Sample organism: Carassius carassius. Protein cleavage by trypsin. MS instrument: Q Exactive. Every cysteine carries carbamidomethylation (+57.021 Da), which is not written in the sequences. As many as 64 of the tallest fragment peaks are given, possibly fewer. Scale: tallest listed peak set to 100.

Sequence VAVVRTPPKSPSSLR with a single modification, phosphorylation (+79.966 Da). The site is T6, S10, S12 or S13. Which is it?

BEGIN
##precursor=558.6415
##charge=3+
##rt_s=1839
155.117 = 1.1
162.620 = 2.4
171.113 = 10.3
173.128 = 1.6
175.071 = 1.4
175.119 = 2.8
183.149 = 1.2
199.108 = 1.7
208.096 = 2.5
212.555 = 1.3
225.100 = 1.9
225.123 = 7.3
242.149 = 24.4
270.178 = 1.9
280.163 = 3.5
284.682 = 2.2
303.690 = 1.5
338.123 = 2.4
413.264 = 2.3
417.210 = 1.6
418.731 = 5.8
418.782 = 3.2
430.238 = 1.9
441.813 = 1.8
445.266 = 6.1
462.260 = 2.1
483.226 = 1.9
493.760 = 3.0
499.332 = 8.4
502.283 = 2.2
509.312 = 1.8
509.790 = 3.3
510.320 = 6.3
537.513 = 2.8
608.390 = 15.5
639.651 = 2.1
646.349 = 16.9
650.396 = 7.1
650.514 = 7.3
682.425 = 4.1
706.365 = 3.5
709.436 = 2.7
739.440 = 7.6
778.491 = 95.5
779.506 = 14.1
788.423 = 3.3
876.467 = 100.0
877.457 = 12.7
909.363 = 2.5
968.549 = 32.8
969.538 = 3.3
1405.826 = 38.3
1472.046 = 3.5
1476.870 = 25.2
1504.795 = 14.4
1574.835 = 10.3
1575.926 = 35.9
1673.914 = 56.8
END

Position of the modification: T6. Written out: VAVVRT(ph)PPKSPSSLR. With the modification on T6 there is a fit to y6 at 646.349, b6 at 706.365 and y9 at 968.549; with it on S10 there is not. ion(s): y6 at 646.349, b6 at 706.365 and y9 at 968.549 | fits: T6 | does not fit: S12. Checked against y6 at 646.349, b6 at 706.365 and y9 at 968.549: T6 fits, no fit for S13.

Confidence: 99%
Peaks accounted for:
171.11,b2
175.12,y1
270.18,b3
280.16,y5^2+
462.26,y4
509.31,b10-H3PO4^2+
608.39,b6-H3PO4
646.35,y6
706.37,b6
968.55,y9
1405.83,y13-H3PO4
1476.87,y14-H3PO4
1574.84,y14
1673.91,prec